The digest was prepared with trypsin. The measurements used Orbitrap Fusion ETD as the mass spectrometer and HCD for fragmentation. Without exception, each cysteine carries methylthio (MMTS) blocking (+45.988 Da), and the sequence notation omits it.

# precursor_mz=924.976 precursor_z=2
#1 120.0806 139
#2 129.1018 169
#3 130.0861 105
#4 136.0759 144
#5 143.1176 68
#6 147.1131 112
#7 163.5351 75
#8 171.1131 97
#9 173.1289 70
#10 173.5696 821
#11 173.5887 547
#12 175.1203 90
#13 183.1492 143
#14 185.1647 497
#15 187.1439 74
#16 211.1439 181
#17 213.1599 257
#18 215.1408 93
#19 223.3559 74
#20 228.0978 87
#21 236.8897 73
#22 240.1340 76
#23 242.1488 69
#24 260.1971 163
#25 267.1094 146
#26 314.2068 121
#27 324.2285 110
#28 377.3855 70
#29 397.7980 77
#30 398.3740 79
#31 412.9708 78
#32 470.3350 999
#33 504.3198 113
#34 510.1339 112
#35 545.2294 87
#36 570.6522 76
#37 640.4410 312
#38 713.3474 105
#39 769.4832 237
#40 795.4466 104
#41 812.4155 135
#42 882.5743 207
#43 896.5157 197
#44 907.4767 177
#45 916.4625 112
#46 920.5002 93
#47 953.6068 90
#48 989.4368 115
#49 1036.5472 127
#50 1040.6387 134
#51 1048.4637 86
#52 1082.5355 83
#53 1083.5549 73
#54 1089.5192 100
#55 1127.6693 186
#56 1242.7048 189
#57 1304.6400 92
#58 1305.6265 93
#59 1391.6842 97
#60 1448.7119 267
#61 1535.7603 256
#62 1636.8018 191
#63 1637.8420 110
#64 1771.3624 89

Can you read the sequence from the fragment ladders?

The precursor, m/z 924.976 with charge state 2+, has neutral mass 1847.937 Da.

Here is the y series, read from the C-terminus and starting from water plus a proton (19.018):
y1 147.1131: +128.0953 = K
y2 260.1971: +113.0840 = L/I
y4 470.3350: +210.1379 = a gap, perhaps L/I + P
y6 640.4410: +170.1060 = a gap, perhaps A + V, or G + L/I
y7 769.4832: +129.0422 = E
y8 882.5743: +113.0911 = L/I
y9 953.6068: +71.0325 = A
y10 1040.6387: +87.0319 = S
y11 1127.6693: +87.0306 = S
y12 1242.7048: +115.0355 = D
y13 1391.6842: +148.9794 = C(+45.99)
y14 1448.7119: +57.0277 = G
y15 1535.7603: +87.0484 = S
y16 1636.8018: +101.0415 = T
How far from the last y ion to MH+? 212.14 = a gap, perhaps L/I + V

Start at 1.007 (a proton) and follow the b series from the N-terminus:
b2 213.1599: +212.1526 = a gap, perhaps L/I + V
b3 314.2068: +101.0469 = T

What the steps support is [gap 212.1526]TSGCDSSALE[gap 170.1060][gap 210.1379]LK; they leave the rest open. Any L could be I.

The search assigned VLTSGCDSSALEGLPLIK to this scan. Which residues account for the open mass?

- VL: calculated 212.152, observed 212.1526
- GL: calculated 170.106, observed 170.1060
- PL: calculated 210.137, observed 210.1379
Its calculated mass is 1847.937 Da, and the precursor gives 1847.937.

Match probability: 99%
Peaks accounted for: 470.3350: y4, 185.1647: a2, 640.4410: y6, 1448.7119: y14, 213.1599: b2, 1535.7603: y15, 769.4832: y7, 882.5743: y8, 1636.8018: y16, 1242.7048: y12, 1127.6693: y11, 211.1439: LP internal, 129.1018: y1-H2O, 260.1971: y2, 183.1492: LP-CO internal, 1040.6387: y10, 314.2068: b3, 916.4625: prec-NH3^2, 147.1131: y1, 324.2285: LPL internal, 130.0861: y1-NH3, 1391.6842: y13, 171.1131: GL internal, 215.1408: LT internal, 953.6068: y9, 187.1439: LT-CO internal, 143.1176: GL-CO internal